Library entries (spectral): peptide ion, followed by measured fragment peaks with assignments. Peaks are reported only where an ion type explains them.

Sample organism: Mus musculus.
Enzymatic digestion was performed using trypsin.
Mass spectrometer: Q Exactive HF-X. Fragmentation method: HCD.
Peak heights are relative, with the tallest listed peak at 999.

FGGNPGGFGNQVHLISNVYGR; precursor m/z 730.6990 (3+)
m=155.081 h=144 internal PG
m=175.119 h=223 y1
m=177.102 h=127 a2
m=205.097 h=345 b2
m=212.103 h=118 internal NP
m=262.119 h=213 b3
m=348.166 h=131 a4
m=376.161 h=284 b4
m=395.201 h=104 y3
m=456.184 h=73 b5-17
m=513.206 h=116 b6-17
m=529.790 h=107 y9^2+
m=695.348 h=455 y6
m=728.887 h=162 y13^2+
m=808.433 h=414 y7
m=830.929 h=264 y15^2+
m=859.442 h=393 y16^2+
m=907.969 h=999 y17^2+
m=921.517 h=328 y8
m=1058.574 h=472 y9
m=1157.651 h=112 y10
Probability: 0.99